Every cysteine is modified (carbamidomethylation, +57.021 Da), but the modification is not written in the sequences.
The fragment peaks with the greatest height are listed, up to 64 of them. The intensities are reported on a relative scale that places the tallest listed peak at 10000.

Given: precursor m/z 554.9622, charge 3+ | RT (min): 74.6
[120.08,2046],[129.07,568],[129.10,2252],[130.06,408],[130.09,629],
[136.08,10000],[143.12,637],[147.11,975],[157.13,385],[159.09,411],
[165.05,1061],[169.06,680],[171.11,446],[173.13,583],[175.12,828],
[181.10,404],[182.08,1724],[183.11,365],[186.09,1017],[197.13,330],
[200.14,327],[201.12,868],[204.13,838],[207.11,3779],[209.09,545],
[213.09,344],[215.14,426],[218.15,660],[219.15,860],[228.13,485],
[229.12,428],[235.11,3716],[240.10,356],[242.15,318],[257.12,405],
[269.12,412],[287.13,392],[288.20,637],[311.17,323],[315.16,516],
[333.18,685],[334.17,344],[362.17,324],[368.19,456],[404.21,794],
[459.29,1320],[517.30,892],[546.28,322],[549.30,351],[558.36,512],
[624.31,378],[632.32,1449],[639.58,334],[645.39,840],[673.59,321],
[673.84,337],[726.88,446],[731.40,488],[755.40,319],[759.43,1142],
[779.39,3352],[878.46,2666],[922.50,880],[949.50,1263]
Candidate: GQTVQQVYNSVGALAK
Confidence in the match: almost certain
Mods: none
Theoretical neutral mass: 1661.8737 Da
Bond coverage: 9 of 15
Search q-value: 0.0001
Measured neutral mass: 1661.865 Da
Assigned peaks:
[120.08,2046] n/a,[129.07,568] n/a,[129.10,2252] y1-H2O,[130.06,408] n/a,[130.09,629] y1-NH3,
[136.08,10000] Imm-Y,[143.12,637] n/a,[147.11,975] y1,[157.13,385] n/a,[159.09,411] n/a,
[165.05,1061] n/a,[169.06,680] b2-NH3,[171.11,446] n/a,[173.13,583] n/a,[175.12,828] n/a,
[181.10,404] n/a,[182.08,1724] n/a,[183.11,365] n/a,[186.09,1017] b2,[197.13,330] n/a,
[200.14,327] y2-H2O,[201.12,868] y2-NH3,[204.13,838] n/a,[207.11,3779] n/a,[209.09,545] n/a,
[213.09,344] n/a,[215.14,426] n/a,[218.15,660] y2,[219.15,860] n/a,[228.13,485] int(VGA),
[229.12,428] n/a,[235.11,3716] n/a,[240.10,356] n/a,[242.15,318] int(GAL),[257.12,405] n/a,
[269.12,412] b3-H2O,[287.13,392] b3,[288.20,637] n/a,[311.17,323] n/a,[315.16,516] int(SVGA),
[333.18,685] n/a,[334.17,344] n/a,[362.17,324] n/a,[368.19,456] b4-H2O,[404.21,794] n/a,
[459.29,1320] y5,[517.30,892] n/a,[546.28,322] n/a,[549.30,351] n/a,[558.36,512] y6,
[624.31,378] b6-H2O,[632.32,1449] n/a,[639.58,334] n/a,[645.39,840] y7,[673.59,321] n/a,
[673.84,337] n/a,[726.88,446] n/a,[731.40,488] n/a,[755.40,319] n/a,[759.43,1142] y8,
[779.39,3352] n/a,[878.46,2666] n/a,[922.50,880] y9,[949.50,1263] n/a

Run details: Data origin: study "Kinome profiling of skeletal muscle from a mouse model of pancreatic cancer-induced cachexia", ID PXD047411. The sample under study is from Mus musculus. Recorded for this sample: strain: C57BL/6J; material: quadriceps muscle; extract: multiplexed kinase inhibitor bead enrichment. Digestion protease: trypsin. Mass spectrometer Q Exactive HF, fragmentation HCD.